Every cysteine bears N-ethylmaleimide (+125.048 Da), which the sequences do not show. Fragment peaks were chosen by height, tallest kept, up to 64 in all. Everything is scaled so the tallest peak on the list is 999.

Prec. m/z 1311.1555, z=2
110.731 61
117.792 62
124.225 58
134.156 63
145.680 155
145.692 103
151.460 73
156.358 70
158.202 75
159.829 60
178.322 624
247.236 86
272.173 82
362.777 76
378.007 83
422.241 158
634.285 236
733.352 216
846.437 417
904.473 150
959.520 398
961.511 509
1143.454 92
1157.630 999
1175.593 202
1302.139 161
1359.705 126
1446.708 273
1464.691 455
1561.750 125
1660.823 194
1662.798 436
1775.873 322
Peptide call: KNEFDVIITDSSDPVGPANSLFQK [0.90]
Mods: none
Chemical formula: C116H181N29O40
Calculated monoisotopic mass: 2620.3021 Da
Explained intensity: 73%
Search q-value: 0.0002
Interpreted peaks:
110.731 61 n/a
117.792 62 n/a
124.225 58 n/a
134.156 63 n/a
145.680 155 n/a
145.692 103 n/a
151.460 73 n/a
156.358 70 n/a
158.202 75 n/a
159.829 60 n/a
178.322 624 n/a
247.236 86 n/a
272.173 82 n/a
362.777 76 n/a
378.007 83 n/a
422.241 158 y3
634.285 236 b5
733.352 216 b6
846.437 417 b7
904.473 150 n/a
959.520 398 b8
961.511 509 y9
1143.454 92 n/a
1157.630 999 y11
1175.593 202 b10
1302.139 161 precursor-18(2+)
1359.705 126 y13
1446.708 273 y14
1464.691 455 b13
1561.750 125 b14
1660.823 194 b15
1662.798 436 y16
1775.873 322 y17

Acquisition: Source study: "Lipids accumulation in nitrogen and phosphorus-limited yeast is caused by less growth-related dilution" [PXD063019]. Species in the dataset: Yarrowia lipolytica and Rhodotorula toruloides. Experimental condition: strain: IFO0880; material: cells; method: label-free data-dependent acquisition, Orbitrap Fusion Lumos. The protease used was trypsin. Precursor fragmentation: HCD.